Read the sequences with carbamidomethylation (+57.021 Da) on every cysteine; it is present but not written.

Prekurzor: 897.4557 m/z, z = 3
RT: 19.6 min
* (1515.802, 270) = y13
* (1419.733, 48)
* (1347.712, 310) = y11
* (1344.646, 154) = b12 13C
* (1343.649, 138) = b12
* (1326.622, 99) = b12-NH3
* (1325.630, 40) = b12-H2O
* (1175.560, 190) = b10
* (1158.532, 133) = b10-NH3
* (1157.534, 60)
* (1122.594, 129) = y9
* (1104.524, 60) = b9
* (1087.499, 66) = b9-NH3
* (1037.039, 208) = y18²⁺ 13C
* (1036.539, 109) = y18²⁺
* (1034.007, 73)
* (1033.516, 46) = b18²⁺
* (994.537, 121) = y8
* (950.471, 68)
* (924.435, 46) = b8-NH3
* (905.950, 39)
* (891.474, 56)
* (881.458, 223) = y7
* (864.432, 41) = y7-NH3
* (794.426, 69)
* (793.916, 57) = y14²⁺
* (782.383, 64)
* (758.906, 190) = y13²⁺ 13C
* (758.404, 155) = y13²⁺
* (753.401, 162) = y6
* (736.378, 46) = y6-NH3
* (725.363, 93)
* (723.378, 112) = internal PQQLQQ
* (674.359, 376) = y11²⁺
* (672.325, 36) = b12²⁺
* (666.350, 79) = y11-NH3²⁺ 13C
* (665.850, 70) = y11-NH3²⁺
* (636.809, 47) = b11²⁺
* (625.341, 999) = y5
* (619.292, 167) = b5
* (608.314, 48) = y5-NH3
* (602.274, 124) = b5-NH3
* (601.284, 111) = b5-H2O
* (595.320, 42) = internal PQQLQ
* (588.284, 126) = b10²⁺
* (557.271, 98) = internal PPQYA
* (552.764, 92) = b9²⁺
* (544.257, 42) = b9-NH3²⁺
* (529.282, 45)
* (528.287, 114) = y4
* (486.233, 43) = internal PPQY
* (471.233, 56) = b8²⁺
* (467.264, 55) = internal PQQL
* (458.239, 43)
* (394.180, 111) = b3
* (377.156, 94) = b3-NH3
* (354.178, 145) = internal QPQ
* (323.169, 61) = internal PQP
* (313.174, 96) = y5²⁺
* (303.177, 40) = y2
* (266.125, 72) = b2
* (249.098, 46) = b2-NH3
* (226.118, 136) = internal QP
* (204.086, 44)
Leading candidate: QHQPQPPQYAPAPQQLQQPPQQR
Estimated probability: 99%
Modifications: none; Cleavages seen: 15 of 22; Taxon: Homo sapiens; Order not shown by the fragments: Q1-H2, P4-Q5, P6-Q8, P13-Q14, P20-Q21, Q22-R23

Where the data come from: The sample is from Homo sapiens. Sample conditions: strain: HEK293T; material: virus-like particles; genotype: GAG-unrelated bait (control). The data were collected using HCD fragmentation.